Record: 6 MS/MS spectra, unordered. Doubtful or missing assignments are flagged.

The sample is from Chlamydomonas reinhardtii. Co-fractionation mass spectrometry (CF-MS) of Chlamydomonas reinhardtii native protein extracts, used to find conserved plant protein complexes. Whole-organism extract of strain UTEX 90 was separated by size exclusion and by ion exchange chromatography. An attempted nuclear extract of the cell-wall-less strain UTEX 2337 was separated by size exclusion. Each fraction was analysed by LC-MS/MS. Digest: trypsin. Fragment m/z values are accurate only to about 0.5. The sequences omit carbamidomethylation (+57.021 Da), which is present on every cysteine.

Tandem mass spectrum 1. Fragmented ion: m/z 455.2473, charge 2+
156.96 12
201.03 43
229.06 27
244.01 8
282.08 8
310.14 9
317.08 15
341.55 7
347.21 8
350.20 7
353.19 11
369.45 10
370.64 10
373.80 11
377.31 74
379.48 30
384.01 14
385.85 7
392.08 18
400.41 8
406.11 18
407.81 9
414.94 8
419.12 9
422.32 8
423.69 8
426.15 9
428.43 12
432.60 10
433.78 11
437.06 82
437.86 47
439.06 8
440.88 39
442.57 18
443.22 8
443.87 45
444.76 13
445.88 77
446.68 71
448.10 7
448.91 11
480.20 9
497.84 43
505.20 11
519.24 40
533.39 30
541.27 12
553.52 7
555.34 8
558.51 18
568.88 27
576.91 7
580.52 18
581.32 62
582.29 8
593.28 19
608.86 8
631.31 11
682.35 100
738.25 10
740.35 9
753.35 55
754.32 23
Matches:
  GVCIAVYK (40%)
Identified fragments:
- b2, 156.96
- y2, 310.14
- b3, 317.08
- y6++, 377.31
- parent-H2O++, 445.88
- y4, 480.20
- y5, 593.28
- y6, 753.35
- y6 13C, 754.32

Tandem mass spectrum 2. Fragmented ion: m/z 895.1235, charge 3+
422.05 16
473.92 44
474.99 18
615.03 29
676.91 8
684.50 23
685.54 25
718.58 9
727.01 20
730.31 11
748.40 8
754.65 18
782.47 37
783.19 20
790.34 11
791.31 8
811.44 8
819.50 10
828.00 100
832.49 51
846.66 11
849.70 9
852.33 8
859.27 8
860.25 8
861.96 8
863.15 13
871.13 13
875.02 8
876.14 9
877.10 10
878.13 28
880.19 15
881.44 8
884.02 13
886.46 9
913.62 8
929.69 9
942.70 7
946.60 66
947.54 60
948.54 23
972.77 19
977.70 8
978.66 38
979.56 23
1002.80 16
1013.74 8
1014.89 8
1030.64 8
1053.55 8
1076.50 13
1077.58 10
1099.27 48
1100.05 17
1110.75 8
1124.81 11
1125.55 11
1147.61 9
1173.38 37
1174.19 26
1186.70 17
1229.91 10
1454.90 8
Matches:
  KPLPPPPAPAAAAEAGAGAGKDATGEEGGK (70%)
Identified fragments:
- y24+++, 685.54
- y8-H2O, 730.31
- y8, 748.40
- b17++, 754.65
- y27+++, 782.47
- b18++, 783.19
- y20++, 859.27
- y9, 863.15
- y23++, 978.66
- y11-H2O, 1030.64
- y25++, 1076.50
- y26++, 1124.81
- b26++, 1147.61
- y27++, 1173.38
- y28++, 1229.91

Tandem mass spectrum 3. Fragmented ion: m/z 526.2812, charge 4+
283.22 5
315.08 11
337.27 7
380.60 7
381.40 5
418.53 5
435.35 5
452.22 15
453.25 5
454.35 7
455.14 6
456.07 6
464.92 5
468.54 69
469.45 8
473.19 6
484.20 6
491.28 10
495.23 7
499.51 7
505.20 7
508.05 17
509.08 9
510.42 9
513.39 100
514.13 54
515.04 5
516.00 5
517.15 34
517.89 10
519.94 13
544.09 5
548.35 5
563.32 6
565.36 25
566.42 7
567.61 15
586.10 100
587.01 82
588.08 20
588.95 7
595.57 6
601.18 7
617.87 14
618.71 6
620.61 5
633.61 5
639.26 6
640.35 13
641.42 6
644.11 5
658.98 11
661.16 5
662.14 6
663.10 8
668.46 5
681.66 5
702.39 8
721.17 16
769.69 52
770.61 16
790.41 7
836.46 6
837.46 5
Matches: not identified

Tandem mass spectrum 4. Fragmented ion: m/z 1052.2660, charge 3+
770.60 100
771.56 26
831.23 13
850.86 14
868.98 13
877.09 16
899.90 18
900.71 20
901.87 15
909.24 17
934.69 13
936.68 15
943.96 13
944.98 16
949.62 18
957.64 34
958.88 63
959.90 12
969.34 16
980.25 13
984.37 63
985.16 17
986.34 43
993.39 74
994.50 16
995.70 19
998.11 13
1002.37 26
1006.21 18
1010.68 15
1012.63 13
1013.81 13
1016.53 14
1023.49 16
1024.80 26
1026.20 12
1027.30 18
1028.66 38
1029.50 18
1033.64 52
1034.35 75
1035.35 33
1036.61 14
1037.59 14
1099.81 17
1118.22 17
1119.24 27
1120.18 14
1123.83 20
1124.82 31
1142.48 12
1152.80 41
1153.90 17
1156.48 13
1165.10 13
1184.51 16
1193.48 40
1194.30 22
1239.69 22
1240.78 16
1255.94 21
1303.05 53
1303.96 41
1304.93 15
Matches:
  LPLHLSLFSDLPVVLTAVSVPGEPSQLVAR (30%)
Identified fragments:
- y7, 770.60
- y7 13C, 771.56
- b17++, 909.24
- b18++, 958.88
- b19-H2O++, 993.39
- b19++, 1002.37
- b10, 1123.83
- y11, 1152.80
- y11 13C, 1153.90
- b23++, 1193.48
- y12, 1239.69
- y12 13C, 1240.78

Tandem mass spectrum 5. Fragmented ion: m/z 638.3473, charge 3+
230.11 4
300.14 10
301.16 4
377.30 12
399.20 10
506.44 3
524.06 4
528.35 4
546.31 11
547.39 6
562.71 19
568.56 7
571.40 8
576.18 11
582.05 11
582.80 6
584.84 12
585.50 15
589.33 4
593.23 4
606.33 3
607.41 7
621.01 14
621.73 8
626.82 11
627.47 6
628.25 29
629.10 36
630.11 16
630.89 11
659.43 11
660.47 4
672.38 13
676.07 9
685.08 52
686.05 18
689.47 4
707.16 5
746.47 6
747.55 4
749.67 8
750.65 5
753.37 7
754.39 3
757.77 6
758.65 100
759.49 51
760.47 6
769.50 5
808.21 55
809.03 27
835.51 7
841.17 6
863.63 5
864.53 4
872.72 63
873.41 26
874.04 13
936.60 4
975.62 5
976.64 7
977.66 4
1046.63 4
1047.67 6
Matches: no confident match

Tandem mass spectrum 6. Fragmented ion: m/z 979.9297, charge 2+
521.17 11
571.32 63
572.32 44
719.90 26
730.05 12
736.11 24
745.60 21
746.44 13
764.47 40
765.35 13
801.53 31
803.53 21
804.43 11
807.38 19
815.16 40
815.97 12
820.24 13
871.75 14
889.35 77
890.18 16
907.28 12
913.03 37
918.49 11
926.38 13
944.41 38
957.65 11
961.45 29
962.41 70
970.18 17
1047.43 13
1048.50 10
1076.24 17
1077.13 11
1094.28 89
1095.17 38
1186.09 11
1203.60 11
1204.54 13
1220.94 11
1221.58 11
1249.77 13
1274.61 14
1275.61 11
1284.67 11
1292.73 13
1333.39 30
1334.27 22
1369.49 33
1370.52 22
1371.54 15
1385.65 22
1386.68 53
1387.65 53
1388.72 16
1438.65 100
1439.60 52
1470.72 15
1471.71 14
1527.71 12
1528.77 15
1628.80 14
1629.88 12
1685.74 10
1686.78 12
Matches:
  GGGGEYPGGSFWSEGTQTGK (50%)
Identified fragments:
- b6, 521.17
- y14++, 719.90
- y15++, 801.53
- y8, 807.38
- b13-H2O, 1221.58
- y12, 1284.67
- y14, 1438.65
- y14 13C, 1439.60